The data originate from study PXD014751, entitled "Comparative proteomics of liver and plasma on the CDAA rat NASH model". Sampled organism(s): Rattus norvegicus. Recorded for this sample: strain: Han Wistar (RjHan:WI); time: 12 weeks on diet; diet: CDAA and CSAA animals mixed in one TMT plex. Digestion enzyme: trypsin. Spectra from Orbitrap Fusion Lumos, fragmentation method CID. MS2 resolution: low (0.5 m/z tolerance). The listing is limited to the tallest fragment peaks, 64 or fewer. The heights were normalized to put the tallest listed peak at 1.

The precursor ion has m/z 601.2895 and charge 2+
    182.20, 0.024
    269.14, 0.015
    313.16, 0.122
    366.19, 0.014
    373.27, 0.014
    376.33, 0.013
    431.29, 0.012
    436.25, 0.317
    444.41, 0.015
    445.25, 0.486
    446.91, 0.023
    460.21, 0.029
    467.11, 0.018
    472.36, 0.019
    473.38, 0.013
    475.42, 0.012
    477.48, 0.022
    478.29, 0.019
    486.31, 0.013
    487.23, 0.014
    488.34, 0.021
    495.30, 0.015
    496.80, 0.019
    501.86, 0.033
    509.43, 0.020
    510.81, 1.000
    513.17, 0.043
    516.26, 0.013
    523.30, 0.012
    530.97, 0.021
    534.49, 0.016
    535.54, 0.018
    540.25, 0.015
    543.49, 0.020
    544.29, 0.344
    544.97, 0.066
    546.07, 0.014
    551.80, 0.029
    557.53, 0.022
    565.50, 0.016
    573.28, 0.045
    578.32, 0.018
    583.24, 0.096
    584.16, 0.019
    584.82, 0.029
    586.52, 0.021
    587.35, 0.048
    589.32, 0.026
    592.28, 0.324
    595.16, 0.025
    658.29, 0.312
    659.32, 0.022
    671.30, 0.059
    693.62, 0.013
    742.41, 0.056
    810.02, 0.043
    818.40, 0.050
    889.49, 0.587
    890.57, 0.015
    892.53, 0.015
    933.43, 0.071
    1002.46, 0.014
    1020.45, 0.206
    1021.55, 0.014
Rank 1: (+229.16)-DAGAPTFMY - confident, 98%
Modifications: a TMT 6/10/11-plex tag on the N-terminus; Chemical formula: C52[13C]4H81N10[15N]O16S; Error: -3.6 ppm; Backbone bonds with an ion: 4 of 8; Cleavage: one end was not made by the enzyme
Fragment annotation:
y1 182.20
y2 313.16
a3 445.25
y3 460.21
b4 544.29
precursor-H2O^2+ 592.28
y5 658.29
y5 13C 659.32
b6 742.41
b7 889.49
b7 13C 890.57
b8 1020.45
b8 13C 1021.55